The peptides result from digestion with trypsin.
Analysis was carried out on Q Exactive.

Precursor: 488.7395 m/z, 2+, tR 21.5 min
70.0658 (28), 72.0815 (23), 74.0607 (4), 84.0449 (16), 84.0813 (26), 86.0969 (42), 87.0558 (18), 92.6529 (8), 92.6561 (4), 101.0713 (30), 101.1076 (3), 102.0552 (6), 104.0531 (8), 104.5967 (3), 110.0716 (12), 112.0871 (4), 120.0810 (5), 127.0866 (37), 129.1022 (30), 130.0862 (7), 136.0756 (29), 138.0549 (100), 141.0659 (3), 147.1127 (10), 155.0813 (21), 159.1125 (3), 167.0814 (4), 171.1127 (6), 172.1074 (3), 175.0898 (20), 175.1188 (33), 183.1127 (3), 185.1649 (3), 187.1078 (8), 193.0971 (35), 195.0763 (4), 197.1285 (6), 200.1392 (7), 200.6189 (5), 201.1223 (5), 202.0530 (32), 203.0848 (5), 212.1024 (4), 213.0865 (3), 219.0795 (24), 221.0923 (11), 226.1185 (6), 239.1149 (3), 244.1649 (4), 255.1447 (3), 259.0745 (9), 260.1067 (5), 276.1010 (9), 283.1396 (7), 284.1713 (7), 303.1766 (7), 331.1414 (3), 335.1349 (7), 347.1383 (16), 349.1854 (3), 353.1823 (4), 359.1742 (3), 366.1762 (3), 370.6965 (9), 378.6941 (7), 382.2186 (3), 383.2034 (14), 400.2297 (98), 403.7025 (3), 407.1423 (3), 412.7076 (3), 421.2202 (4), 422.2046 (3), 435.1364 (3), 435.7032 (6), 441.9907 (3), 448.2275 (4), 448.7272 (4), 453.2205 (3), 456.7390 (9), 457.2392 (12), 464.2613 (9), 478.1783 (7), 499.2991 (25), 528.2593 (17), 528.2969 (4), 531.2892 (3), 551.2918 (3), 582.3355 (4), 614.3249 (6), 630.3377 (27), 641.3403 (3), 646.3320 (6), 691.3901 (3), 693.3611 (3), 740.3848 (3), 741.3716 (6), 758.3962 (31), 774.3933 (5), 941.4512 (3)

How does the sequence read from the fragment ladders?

The 2+ precursor at m/z 488.7395 corresponds to a neutral mass of 975.464 Da.

Reading the y ions from the C-terminus, with water plus a proton (19.018) as the start:
y1 175.1188: +156.1010 = R
y2 303.1766: +128.0578 = Q
y3 400.2297: +97.0531 = P
y4 499.2991: +99.0694 = V
y5 630.3377: +131.0386 = M
y6 758.3962: +128.0585 = Q
What is left from the last y ion to MH+: 218.08 = possibly A + M(+15.99), or M + S

b series, read from the N-terminus, starting from a proton (1.007):
b2 219.0795: +218.0722 = possibly A + M(+15.99), or M + S
b3 347.1383: +128.0588 = Q
b4 478.1783: +131.0400 = M

From these steps alone: {218.0722}QMVPQR.

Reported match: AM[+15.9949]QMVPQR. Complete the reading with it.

- AM[+15.9949]: calculated 218.073, observed 218.0722
Its calculated mass is 975.463 Da, and the precursor gives 975.464.

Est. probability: 99%
Explained peaks: 70.0658 -> P immonium, 72.0815 -> V immonium, 84.0449 -> Q-NH3 immonium, 101.0713 -> Q immonium, 104.0531 -> M immonium, 112.0871 -> R-NH3 immonium, 155.0813 -> b2-CH4SO, 175.1188 -> y1, 219.0795 -> b2, 283.1396 -> b3-CH4SO, 303.1766 -> y2, 347.1383 -> b3, 359.1742 -> int(QMV), 382.2186 -> y3-H2O, 383.2034 -> y3-NH3, 400.2297 -> y3, 407.1423 -> int(M[+15.9949]QM), 421.2202 -> y7-CH4SO²⁺, 453.2205 -> y7²⁺, 456.7390 -> p-CH4SO²⁺, 478.1783 -> b4, 499.2991 -> y4, 630.3377 -> y5, 741.3716 -> y6-NH3, 758.3962 -> y6